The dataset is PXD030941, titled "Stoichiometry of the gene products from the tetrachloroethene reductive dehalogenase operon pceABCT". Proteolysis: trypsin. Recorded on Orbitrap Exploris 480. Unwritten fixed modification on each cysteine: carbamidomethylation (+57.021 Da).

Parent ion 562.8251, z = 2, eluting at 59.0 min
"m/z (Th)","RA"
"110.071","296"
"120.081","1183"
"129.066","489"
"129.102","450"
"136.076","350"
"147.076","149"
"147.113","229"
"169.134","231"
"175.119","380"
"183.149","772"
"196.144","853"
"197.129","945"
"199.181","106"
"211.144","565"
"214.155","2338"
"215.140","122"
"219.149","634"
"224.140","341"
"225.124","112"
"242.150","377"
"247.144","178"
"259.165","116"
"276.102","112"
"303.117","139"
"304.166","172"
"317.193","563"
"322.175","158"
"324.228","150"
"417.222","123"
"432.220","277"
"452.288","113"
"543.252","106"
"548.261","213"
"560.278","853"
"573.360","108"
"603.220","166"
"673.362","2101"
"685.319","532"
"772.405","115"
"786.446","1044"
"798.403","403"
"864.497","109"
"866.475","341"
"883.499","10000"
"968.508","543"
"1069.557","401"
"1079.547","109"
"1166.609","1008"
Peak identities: 175.119 y1; 317.193 y3; 432.220 y4; 560.278 y5; 673.362 y6; 786.446 y7; 883.499 y8; 242.150 b2; 452.288 b4; 543.252 y5-NH3; 866.475 y8-NH3; 224.140 b2-H2O; 225.124 b2-NH3; 322.175 b3-NH3; 214.155 a2; 183.149 internal IP-CO; 211.144 internal IP; 324.228 internal IPL
Suggested sequence: QIPLLQDAAR
ID confidence: near certain, 99%
Formula: C49H85N15O15; Calculated monoisotopic mass: 1123.6350 Da; Precursor mass error: +0.6 ppm; Explained intensity: 66%; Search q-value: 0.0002; Measured neutral mass: 1123.636 Da; Termini: one end was not made by the enzyme; Residues whose order the peaks leave open: Q1-I2